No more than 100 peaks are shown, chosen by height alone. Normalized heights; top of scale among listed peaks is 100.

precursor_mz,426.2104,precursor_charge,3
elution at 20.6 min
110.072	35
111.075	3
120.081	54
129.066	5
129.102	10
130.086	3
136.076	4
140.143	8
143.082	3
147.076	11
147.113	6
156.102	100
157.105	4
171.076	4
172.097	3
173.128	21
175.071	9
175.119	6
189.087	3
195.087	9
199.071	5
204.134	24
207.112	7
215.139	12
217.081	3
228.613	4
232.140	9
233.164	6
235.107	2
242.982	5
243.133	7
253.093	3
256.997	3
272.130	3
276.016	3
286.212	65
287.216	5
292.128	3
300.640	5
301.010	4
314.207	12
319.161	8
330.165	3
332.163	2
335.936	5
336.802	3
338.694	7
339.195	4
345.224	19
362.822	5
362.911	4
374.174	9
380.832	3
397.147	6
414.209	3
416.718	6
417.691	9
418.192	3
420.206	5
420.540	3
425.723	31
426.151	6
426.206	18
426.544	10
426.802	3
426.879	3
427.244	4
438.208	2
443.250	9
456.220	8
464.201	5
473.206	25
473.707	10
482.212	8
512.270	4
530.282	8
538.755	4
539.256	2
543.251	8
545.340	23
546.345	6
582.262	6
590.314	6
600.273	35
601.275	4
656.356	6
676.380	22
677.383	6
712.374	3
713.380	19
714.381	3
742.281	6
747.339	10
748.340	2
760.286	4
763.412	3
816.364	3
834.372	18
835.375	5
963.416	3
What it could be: {"K(lac)LESFGSHDGK": 0.90}
Elemental formula: C55H85N15O20; Share of listed intensity explained: 54%; Bond coverage: 10 of 10; Source protein: Peptidyl-prolyl cis-trans isomerase (LOC113205128, A0A482JL23); Precursor neutral mass: 1275.609 Da; Order not shown by the fragments: none
Ions assigned:
286.212 a2+
120.081 Imm-F
600.273 y6+
110.072 Imm-H
473.206 y9-H2O++
204.134 y2+
173.128 a1+
834.372 y8+
314.207 b2+
215.139 int LE-CO
129.102 y1-H2O+
473.707 y9-H2O++ isotope
747.339 y7+
374.174 y7++
417.691 y8++
443.250 b3+
482.212 y9++
319.161 y3+
456.220 y4+
543.251 y5+
530.282 b4+
243.133 int LE
207.112 int SF-CO
582.262 y6-H2O+
397.147 int GSHD
147.113 y1+
300.640 y6++
287.216 a2+ isotope
835.375 y8+ isotope
420.206 p-H2O+++
199.071 int ES-H2O
538.755 y10++
228.613 y4++
512.270 b4-H2O+
601.275 y6+ isotope
130.086 y1-NH3+
253.093 int HD
217.081 int ES
420.540 p-H2O+++ isotope
816.364 y8-H2O+
189.087 int ES-CO
963.416 y9+
418.192 y8++ isotope
111.075 Imm-H isotope
272.130 y5++
330.165 int LES
292.128 y6-NH3++
235.107 int SF
539.256 y10++ isotope
748.340 y7+ isotope
438.208 y4-H2O+

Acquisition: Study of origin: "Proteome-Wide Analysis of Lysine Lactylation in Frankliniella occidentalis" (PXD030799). Species sampled: Frankliniella sp. BIOUG14947-G11. Whole thrips ground in liquid nitrogen, urea lysis, TCA precipitation, trypsin digestion, anti-L-lactyllysine antibody immunoaffinity enrichment; nanoLC reversed-phase C18, 60 min gradient, Orbitrap data-dependent MS/MS (HCD). Recorded for this sample: material: whole insect; extract: anti-lactyllysine immunoaffinity enrichment. The peptides come from proteins digested with trypsin. Instrument: Q Exactive HF, HCD.